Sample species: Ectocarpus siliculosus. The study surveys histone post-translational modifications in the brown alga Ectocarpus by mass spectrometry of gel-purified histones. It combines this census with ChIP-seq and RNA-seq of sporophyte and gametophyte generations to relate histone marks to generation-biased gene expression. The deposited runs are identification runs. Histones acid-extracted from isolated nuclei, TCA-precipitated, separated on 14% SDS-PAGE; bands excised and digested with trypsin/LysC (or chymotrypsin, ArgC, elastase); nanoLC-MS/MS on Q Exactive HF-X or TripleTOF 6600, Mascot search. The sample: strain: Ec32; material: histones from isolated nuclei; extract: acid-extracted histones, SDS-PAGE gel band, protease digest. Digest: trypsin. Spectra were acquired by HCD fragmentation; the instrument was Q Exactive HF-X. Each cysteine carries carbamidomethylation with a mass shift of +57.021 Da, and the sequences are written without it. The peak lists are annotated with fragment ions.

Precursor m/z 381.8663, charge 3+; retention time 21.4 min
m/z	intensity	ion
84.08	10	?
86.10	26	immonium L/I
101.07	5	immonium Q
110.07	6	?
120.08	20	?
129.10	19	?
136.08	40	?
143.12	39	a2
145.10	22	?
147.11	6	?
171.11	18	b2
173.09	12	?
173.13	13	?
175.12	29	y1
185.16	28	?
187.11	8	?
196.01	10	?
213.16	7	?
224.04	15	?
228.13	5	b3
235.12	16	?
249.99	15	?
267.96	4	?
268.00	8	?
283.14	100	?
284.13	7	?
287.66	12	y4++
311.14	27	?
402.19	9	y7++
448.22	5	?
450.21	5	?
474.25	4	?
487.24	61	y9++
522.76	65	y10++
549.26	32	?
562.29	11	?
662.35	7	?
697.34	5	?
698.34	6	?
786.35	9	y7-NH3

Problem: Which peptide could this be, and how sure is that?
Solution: VAGLGGDRQDR
Confidence: 0.99
Also possible: none